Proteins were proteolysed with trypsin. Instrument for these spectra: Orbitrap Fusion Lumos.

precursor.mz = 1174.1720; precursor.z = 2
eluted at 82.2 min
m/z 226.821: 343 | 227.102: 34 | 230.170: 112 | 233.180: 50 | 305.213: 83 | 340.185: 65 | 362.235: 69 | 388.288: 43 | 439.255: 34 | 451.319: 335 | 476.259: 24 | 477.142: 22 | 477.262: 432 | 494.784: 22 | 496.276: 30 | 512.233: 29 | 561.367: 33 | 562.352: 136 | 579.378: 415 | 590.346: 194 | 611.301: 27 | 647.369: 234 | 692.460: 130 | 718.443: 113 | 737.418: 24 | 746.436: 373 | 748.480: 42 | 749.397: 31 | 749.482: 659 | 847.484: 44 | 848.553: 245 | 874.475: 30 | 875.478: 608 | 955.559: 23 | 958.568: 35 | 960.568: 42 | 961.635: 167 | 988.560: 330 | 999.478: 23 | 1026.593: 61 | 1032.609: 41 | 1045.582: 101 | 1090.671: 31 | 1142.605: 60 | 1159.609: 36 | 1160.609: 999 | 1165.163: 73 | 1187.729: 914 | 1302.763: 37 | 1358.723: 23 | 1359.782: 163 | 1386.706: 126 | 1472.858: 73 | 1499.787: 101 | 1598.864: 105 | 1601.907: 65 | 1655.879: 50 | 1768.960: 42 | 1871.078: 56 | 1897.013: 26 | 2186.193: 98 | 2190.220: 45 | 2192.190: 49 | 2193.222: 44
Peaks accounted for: {"451.319": "y1+", "579.378": "y2+", "692.460": "y3+", "749.482": "y4+", "848.553": "y5+", "961.635": "y6+", "1090.671": "y7+", "1187.729": "y8+", "1302.763": "y9+", "1359.782": "y10+", "1472.858": "y11+", "1601.907": "y12+", "1871.078": "y15+", "362.235": "b1+", "477.262": "b2+", "590.346": "b3+", "647.369": "b4+", "746.436": "b5+", "875.478": "b6+", "988.560": "b7+", "1045.582": "b8+", "1160.609": "b9+", "1386.706": "b11+", "1499.787": "b12+", "1598.864": "b13+", "1655.879": "b14+", "1768.960": "b15+", "1897.013": "b16+", "561.367": "y2-H2O+", "1142.605": "b9-H2O+", "562.352": "a3+", "718.443": "a5+", "847.484": "a6+", "960.568": "a7+", "1165.163": "precursor-H2O++", "227.102": "internal-PE", "340.185": "internal-PEL", "439.255": "internal-PELV", "496.276": "internal-PELVG", "305.213": "intact tag"}
Ranking: {"(tmtpro)-GDLGVEIGDPELVGIQK(tmtpro)": "almost certain, 99%"}
Modifications: a TMTpro tag on the N-terminus and a TMTpro tag on K17; Theoretical neutral mass: 2346.3292 Da; Precursor mass error: +0.1 ppm; Matched intensity: 86%; Backbone bonds with an ion: 16 of 16; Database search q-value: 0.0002; Residues whose order the peaks leave open: none